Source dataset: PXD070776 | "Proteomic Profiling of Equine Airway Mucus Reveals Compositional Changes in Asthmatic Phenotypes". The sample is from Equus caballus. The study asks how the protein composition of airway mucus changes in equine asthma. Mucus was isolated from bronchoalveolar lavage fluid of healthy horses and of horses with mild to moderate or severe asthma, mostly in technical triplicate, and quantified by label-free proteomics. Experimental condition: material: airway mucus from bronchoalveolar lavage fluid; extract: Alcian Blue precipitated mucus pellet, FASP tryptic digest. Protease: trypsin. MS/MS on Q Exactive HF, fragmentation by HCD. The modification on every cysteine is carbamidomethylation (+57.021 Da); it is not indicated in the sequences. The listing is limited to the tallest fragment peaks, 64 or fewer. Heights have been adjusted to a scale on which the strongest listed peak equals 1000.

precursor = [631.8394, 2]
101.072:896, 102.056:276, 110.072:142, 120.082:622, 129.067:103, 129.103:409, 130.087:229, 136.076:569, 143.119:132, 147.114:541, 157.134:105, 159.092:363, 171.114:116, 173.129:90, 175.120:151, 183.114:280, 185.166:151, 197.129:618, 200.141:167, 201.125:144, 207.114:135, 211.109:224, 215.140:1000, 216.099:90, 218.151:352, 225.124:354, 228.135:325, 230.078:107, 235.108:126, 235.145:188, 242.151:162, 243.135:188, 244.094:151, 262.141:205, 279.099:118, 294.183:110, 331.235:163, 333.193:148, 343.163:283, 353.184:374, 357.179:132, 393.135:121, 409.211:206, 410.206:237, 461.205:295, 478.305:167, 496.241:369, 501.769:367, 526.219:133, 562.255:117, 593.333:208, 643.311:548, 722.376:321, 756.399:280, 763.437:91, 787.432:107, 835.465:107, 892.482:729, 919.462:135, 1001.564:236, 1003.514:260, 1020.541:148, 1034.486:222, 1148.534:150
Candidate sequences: {"ELQGLEDFIAK": 0.99}
Mass error: +7.0 ppm
Matched intensity: 52%
Precursor neutral mass: 1261.664 Da
Peak labels: 147.114: y1; 218.151: y2; 331.235: y3; 478.305: y4; 593.333: y5; 722.376: y6; 835.465: y7; 892.482: y8; 1020.541: y9; 243.135: b2; 129.103: y1-H2O; 130.087: y1-NH3; 200.141: y2-H2O; 201.125: y2-NH3; 1003.514: y9-NH3; 501.769: y9-H2O^2; 225.124: b2-H2O; 353.184: b3-H2O; 410.206: b4-H2O; 102.056: a1; 215.140: a2; 143.119: internal GL-CO; 171.114: internal GL; 242.151: internal LQ; 101.072: imm(Q); 120.082: imm(F)